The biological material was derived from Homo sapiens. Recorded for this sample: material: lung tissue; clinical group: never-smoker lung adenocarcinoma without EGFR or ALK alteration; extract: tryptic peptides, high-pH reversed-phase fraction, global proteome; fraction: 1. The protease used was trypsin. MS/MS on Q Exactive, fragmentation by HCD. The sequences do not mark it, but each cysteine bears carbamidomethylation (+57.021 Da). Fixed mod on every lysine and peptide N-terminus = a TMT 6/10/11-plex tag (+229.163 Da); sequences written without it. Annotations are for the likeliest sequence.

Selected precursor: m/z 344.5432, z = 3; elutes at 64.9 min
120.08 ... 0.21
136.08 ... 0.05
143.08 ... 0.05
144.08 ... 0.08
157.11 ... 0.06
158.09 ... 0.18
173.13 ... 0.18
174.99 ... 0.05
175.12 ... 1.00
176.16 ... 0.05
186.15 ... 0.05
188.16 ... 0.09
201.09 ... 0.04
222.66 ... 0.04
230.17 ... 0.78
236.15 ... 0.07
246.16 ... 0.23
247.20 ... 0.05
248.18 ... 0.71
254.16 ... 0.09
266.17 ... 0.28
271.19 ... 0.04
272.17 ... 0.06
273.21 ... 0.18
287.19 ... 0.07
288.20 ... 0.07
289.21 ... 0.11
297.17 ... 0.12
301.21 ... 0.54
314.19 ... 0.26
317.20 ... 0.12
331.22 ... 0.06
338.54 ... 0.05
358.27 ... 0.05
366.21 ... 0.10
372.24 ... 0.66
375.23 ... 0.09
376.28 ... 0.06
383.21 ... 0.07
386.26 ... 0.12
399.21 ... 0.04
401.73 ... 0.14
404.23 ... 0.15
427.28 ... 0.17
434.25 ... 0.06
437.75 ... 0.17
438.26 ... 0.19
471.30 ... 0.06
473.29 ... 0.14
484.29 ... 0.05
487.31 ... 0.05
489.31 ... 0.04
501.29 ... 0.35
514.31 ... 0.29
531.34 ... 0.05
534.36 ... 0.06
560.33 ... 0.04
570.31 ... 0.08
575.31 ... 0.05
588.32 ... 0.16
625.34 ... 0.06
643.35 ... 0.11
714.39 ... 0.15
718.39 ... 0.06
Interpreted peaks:
y1 +R: 175.12
y2 +R: 331.22
y3++ +I: 222.66
y4 +S: 531.34
y4++: 266.17
y6++ +AE: 366.21
b1 +A: 301.21
b2 +A: 372.24
b3 +E: 501.29
b4 +S: 588.32
y1-H2O: 157.11
y1-NH3: 158.09
y2-NH3: 314.19
y3-NH3: 427.28
y4-NH3: 514.31
y5-NH3: 643.35
y6-NH3: 714.39
b4-H2O: 570.31
a1: 273.21
a3: 473.29
a4: 560.33
precursor-H2O+++: 338.54
internal AE: 201.09
whole tag: 230.17
Likeliest peptide: AAESIRR
Reliability: strong
Other contenders: AAESLRR (very weak)
Mass alone cannot separate the I and L versions.
Molecular formula: C40[13C]4H79N14[15N]O13
Mass error: -0.8 ppm
Explained intensity: 58%
Measured neutral mass: 1030.608 Da
Residues the ladder does not order: none